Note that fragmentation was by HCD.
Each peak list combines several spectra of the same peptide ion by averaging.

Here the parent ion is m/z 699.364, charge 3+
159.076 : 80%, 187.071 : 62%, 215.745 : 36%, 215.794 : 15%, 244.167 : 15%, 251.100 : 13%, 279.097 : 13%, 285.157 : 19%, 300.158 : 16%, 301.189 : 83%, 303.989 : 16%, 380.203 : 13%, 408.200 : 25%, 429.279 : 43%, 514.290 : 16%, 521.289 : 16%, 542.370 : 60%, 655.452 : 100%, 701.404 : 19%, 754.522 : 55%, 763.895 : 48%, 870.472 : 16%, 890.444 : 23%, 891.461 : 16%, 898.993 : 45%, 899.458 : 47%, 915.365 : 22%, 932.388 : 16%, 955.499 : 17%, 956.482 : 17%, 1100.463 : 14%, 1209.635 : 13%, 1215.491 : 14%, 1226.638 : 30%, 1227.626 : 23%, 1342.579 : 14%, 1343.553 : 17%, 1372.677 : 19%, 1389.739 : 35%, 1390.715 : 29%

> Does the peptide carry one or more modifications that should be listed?
No, nothing to report.

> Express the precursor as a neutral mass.
2095.070 Da, which is the difference m/z − 1.00728 multiplied by 3.

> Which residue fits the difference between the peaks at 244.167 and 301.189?
Gap 57.022: glycine (G), residue mass 57.021.

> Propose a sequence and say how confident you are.
DALGNVHYDDNQVILKGPK [almost certain]

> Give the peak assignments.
{"a2": 159.076, "b2": 187.071, "y2": 244.167, "internal-YD-CO": 251.100, "internal-YD": 279.097, "internal-LGN": 285.157, "b3": 300.158, "y3": 301.189, "internal-GNVH": 408.200, "y4": 429.279, "y5": 542.370, "y6": 655.452, "y7": 754.522, "y13²⁺": 763.895, "y15²⁺": 870.472, "y16-NH3²⁺": 890.444, "y16²⁺": 898.993, "y17²⁺": 955.499, "b10": 1100.463, "y11-NH3": 1209.635, "b12": 1342.579, "y12": 1389.739}

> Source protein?
LPS-assembly protein LptD (lptD, P31554), residues 105 to 123.

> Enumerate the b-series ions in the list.
b2, b3, b10 and b12.